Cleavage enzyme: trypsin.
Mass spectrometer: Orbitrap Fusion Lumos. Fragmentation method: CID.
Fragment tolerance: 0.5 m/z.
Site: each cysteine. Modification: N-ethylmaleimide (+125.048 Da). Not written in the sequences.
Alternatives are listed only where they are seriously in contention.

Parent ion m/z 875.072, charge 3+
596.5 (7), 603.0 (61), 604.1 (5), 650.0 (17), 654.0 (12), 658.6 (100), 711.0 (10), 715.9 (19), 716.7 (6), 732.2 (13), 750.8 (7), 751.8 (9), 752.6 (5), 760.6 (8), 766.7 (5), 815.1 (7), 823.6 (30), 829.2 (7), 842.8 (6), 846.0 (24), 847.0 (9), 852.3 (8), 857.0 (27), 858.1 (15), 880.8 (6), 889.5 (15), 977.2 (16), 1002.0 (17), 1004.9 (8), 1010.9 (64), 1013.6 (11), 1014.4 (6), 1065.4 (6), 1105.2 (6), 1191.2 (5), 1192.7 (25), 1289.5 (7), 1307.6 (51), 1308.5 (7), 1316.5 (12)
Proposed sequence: EIQILGHTTQADPNQMNEPESDR
Match probability: 99%
PTMs: none | Matched intensity: 77% | Bonds covered: 9 of 22 | Observed mass: 2622.194 Da
Labelled peaks: y5 = 603.0; y6 = 732.2; y7 = 846.0; y8 = 977.2; y9 = 1105.2; y11 = 1316.5; y11²⁺ = 658.6; y18²⁺ = 1013.6; y21²⁺ = 1191.2; b11 = 1192.7; b12 = 1307.6; b15²⁺ = 823.6; b16²⁺ = 889.5; b18²⁺ = 1010.9; y7-NH3 = 829.2; y18-H2O²⁺ = 1004.9; b12-H2O = 1289.5; b14-H2O²⁺ = 750.8; b18-H2O²⁺ = 1002.0; b12²⁺ or b6 = 654.0; y13²⁺ or y20³⁺ = 751.8; y5 iso1 = 604.1; y7 iso1 = 847.0; b12 iso1 = 1308.5